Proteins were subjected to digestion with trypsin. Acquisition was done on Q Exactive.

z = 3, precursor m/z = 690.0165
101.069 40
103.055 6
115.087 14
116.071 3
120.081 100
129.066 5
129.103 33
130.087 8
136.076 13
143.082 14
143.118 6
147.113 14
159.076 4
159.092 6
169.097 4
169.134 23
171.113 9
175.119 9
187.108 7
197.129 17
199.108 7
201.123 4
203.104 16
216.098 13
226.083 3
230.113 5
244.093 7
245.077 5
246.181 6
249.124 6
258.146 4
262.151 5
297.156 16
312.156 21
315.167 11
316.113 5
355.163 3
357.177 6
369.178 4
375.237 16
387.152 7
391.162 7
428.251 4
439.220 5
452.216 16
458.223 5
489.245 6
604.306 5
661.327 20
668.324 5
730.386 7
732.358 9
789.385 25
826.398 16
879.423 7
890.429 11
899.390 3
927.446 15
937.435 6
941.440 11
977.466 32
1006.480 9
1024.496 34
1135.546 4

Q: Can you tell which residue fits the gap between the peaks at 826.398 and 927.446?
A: The spacing comes out at 101.048. That corresponds to threonine (T), residue mass 101.048.

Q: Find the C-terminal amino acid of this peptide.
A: K, that is, lysine.

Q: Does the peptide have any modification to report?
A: No modification to report.

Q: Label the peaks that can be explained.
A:
- 147.113: y1
- 439.220: y3
- 668.324: y5
- 826.398: y7
- 927.446: y8
- 1024.496: y9
- 187.108: b2
- 315.167: b3
- 428.251: b4
- 129.103: y1-H2O
- 130.087: y1-NH3
- 258.146: y2-H2O
- 1006.480: y9-H2O
- 169.097: b2-H2O
- 297.156: b3-H2O
- 312.156: internal PVD
- 357.177: internal PTGT
- 369.178: internal PVDG
- 458.223: internal PTGTT
- 120.081: Imm-F
- 136.076: Imm-Y

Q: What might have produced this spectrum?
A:
1) VSQLPVDGTFPTGTTQYEK (99%)
Likely co-fragmented peptide: AAEDVTFNEISTGAGNDISR/3 at m/z 689.66, with b2 143.082, y1 175.119, y2 262.151, y3 375.237, b4 387.152, y5 604.306, y6 661.327, y8 789.385, y9 890.429, y10 977.466